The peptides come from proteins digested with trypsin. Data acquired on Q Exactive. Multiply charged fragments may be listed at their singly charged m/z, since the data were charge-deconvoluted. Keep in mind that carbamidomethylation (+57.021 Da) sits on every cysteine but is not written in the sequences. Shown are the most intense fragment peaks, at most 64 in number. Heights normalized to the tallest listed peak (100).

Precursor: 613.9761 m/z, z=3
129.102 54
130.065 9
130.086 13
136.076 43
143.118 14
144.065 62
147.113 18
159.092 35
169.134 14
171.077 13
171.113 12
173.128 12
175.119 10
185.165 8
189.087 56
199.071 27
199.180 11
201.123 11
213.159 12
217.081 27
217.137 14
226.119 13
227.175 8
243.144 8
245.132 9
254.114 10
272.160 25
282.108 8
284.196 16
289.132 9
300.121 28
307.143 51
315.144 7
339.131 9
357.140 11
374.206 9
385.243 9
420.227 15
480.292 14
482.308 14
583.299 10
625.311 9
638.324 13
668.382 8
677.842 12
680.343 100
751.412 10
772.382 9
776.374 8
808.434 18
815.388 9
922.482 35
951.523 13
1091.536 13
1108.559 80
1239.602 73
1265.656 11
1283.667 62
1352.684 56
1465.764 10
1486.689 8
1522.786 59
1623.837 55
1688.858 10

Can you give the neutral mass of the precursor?
Using (m/z − 1.00728) × 3, the mass is 1838.906 Da.

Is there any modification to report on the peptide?
No, nothing to report.

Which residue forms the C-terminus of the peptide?
It is lysine (K).

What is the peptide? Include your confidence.
DTTGILMWNKPYICK, 99%

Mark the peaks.
y1 (147.113) | y2 (307.143) | y3 (420.227) | y5 (680.343) | y6 (808.434) | y7 (922.482) | y8 (1108.559) | y9 (1239.602) | y10 (1352.684) | y11 (1465.764) | y12 (1522.786) | y13 (1623.837) | b2 (217.081) | y1-H2O (129.102) | y1-NH3 (130.086) | y2-H2O (289.132) | y8-NH3 (1091.536) | b2-H2O (199.071) | b3-H2O (300.121) | b4-H2O (357.140) | a2 (189.087) | int(GI-CO) (143.118) | int(GI) (171.113) | int(IL-CO) (199.180) | int(LM-CO) (217.137) | int(IL) (227.175) | int(NK) (243.144) | int(LM) (245.132) | int(TGI) (272.160) | int(GIL) (284.196) | int(PYI) (374.206) | int(TGIL) (385.243) | immonium Y (136.076) | immonium W (159.092)

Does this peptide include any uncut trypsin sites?
Missed cleavages: none.

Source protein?
GB1/RHD3-type G domain-containing protein (NEMVEDRAFT_v1g99345, A7RZT7), residues 92 to 106.

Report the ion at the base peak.
That peak, m/z 680.343, is y5: the last 5 residues (PYICK), charge 1+.

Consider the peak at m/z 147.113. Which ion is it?
You are looking at y1 at m/z 147.113, which corresponds to the last residue (K), charge 1+.